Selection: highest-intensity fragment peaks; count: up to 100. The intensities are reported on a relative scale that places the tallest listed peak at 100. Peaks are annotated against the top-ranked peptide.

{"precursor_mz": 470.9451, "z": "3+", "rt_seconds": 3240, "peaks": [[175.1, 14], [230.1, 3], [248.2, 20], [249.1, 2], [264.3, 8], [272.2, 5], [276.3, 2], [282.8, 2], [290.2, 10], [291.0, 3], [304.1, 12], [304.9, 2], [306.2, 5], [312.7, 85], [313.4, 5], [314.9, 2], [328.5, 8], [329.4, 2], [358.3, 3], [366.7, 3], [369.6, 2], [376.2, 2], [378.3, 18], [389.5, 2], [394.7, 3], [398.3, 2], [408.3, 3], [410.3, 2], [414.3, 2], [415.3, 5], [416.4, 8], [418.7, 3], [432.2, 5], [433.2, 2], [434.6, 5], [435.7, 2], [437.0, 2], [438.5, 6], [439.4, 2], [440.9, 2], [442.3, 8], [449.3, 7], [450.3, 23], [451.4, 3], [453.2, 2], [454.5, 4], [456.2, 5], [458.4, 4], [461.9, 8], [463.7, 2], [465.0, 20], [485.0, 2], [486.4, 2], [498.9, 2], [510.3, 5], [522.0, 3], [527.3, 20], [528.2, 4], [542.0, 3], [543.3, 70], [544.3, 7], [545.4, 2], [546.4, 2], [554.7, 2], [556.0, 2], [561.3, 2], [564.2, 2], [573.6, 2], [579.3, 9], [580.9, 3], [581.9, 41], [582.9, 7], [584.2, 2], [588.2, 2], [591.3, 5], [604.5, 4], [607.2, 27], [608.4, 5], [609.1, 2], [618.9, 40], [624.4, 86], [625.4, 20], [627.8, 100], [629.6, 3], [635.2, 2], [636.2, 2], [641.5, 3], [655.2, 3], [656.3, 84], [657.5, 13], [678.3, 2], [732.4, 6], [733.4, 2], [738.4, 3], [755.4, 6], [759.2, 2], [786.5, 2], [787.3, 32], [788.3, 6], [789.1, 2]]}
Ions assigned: y1 (175.1), y4 (527.3), y5 (624.4), y5²⁺ (312.7), y6 (755.4), y6²⁺ (378.3), y7³⁺ (290.2), b2 (358.3), b3 (415.3), b4 (543.3), b5 (656.3), b6 (787.3), b10²⁺ (618.9), precursor-H2O³⁺ (465.0), y4 13C (528.2), b4 13C (544.3), y5 13C (625.4), b5 13C (657.5), b6 13C (788.3)
Rank 1: (+229.16)-GAGQIMPPVRR [99%]
Mods: a TMT 6/10/11-plex tag on the N-terminus | Molecular formula: C58[13C]4H108N19[15N]O15S | Calculated mass: 1409.8128 Da | Precursor error: +0.5 ppm | Share of listed intensity explained: 53% | Cleavages seen: 7 of 10 | Order not fixed by the main ion series: G1-A2, P8-R10

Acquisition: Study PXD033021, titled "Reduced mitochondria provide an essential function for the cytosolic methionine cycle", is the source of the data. Source organism: Paratrimastix pyriformis. Recorded for this sample: material: cells; tmt channels: differential centrifugation subcellular fractions (LOPIT). The sample was digested using trypsin. Mass spectrometer Orbitrap Fusion, fragmentation CID. Fragments were measured at unit resolution, so match them within 0.5 m/z.